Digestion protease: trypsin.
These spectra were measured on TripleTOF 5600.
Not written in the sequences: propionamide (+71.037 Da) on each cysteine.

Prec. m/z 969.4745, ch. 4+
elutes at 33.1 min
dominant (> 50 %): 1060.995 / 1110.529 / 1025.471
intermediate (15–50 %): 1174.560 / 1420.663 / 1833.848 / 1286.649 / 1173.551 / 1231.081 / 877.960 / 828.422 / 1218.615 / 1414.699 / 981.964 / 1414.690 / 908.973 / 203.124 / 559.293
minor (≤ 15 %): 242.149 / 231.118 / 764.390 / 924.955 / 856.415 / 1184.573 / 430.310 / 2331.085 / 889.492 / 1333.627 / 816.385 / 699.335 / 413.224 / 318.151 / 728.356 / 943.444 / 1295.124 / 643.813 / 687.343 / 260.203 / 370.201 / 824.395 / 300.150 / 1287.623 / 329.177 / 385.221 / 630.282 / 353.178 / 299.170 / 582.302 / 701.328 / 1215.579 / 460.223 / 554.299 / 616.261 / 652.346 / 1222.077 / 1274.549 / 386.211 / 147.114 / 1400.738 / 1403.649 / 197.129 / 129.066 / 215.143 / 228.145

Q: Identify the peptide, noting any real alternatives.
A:
1. MVSLQQEKNDLQLQVASEGENLSDAEERCEGLIK	99%

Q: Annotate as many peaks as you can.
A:
1060.995: y19(2+)
1110.529: y20(2+)
1025.471: y18(2+)
1174.560: y21(2+)
1420.663: y12
1833.848: y16
1286.649: b11
1173.551: b10
1231.081: y22(2+)
877.960: b15(2+)
828.422: b14(2+)
1218.615: y10
1414.699: b12
981.964: y17(2+)
203.124: a2
559.293: b5
242.149: LQ internal
231.118: b2
764.390: b13(2+)
430.310: y4
2331.085: y21-NH3
889.492: y7
1333.627: y11
816.385: b7
699.335: b12-NH3(2+)
413.224: b4-H2O
318.151: b3
1295.124: y23(2+)
643.813: b11(2+)
687.343: b6
824.395: y14(2+)
299.170: QVA internal
1215.579: y32(3+)
1222.077: y22-H2O(2+)
147.114: y1
1403.649: y12-NH3

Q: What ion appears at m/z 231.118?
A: m/z 231.118 is assigned as b2, that is, the first 2 residues (MV), charge 1+.

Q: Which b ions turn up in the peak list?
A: b2, b3, b5, b6, b7, b10, b11, b12, b13, b14 and b15.

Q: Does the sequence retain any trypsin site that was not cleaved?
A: Count: 2. Location: after K8 and R28.

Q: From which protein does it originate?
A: Myosin heavy chain, fast skeletal muscle (LOC127353475, A0A8P4GDD8), residues 872 to 905 (shared; other genes: 5).